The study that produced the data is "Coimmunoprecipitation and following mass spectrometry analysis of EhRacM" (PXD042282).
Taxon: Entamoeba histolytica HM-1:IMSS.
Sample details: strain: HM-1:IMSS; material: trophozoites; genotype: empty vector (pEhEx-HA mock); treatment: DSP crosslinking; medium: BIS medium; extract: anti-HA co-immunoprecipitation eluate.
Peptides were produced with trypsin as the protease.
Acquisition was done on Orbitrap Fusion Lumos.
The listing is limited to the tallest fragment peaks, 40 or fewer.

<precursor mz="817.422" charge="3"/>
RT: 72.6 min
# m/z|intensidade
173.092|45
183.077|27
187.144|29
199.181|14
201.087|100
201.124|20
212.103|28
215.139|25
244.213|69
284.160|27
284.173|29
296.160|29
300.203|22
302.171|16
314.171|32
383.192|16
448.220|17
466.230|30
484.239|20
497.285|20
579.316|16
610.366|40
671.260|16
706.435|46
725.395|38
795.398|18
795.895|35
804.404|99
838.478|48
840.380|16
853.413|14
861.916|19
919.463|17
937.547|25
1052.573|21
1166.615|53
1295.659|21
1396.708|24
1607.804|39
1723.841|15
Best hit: EALSTIIDPNTENDVLDLNVHK
Certainty: near certain
Modified residues: none
Molecular formula: C105H172N28O39
Explained intensity: 79%
Bond coverage: 14 of 21
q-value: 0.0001
From protein: Cation-transporting P-typeATPase, putative (EHI_065670, C4LZY3)
Position in protein: 295-316
Protein's organism: Entamoeba histolytica
Observed mass: 2449.244 Da
Residues whose order the peaks leave open: E1-A2, S4-I7, P9-N10, N19-V20, H21-K22
Interpreted peaks: {"y2+": 284.173, "y4+": 497.285, "y5+": 610.366, "y6+": 725.395, "y7+": 838.478, "y8+": 937.547, "y9+": 1052.573, "y10+": 1166.615, "y11+": 1295.659, "y12+": 1396.708, "y14+": 1607.804, "y14++": 804.404, "y15++": 861.916, "b2+": 201.087, "b3+": 314.171, "y14-H2O++": 795.398, "y14-NH3++": 795.895, "y15-NH3++": 853.413, "b2-H2O+": 183.077, "b3-H2O+": 296.160, "b4-H2O+": 383.192, "b5-H2O+": 484.239, "a2+": 173.092, "int. TI-CO": 187.144, "int. LS": 201.124, "int. PN": 212.103, "int. TI": 215.139, "int. LST-H2O": 284.160, "int. LST": 302.171, "int. PNTEND": 671.260}